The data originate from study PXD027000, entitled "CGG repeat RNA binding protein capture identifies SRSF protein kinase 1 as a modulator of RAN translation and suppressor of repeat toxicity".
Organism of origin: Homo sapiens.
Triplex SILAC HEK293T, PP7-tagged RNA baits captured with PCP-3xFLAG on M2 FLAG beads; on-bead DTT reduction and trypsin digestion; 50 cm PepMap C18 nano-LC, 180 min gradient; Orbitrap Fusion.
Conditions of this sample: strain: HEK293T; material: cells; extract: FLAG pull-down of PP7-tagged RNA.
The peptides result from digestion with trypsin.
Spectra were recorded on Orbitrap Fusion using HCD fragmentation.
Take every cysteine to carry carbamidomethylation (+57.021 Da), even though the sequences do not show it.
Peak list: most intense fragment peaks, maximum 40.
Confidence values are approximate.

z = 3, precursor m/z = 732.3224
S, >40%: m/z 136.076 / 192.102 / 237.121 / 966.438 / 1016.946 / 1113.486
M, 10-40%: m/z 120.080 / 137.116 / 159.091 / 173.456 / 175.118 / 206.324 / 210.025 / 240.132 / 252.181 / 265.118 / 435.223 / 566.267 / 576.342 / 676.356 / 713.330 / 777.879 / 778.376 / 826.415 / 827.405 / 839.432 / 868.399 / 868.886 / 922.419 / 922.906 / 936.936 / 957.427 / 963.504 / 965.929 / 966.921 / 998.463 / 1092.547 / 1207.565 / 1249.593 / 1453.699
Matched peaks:
m/z 120.080: immonium F
m/z 136.076: immonium Y
m/z 237.121: a2+
m/z 265.118: b2+
m/z 435.223: y3+
m/z 566.267: y4+
m/z 713.330: y5+
m/z 777.879: y13++
m/z 778.376: y13++ isotope
m/z 826.415: y6+
m/z 922.419: y15++
m/z 957.427: y16-NH3++
m/z 965.929: y16++
m/z 966.438: y16++ isotope
m/z 998.463: y8+
m/z 1113.486: y9+
m/z 1249.593: y10+
m/z 1453.699: y12+
Peptide candidates:
  YTSCETGFK[+8.0142]DGDLFMSYR[+10.0083] | 99%
Elemental formula: C83[13C]12H137N17[15N]6O32S2
Theoretical neutral mass: 2193.9466 Da
Precursor mass error: -0.6 ppm
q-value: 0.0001
From protein: Cytosolic purine 5'-nucleotidase (NT5C2, P49902)
Precursor neutral mass: 2193.945 Da
Residues whose order the peaks leave open: Y1-T2, C4-E5, G7-F8, G11-D12, S16-R18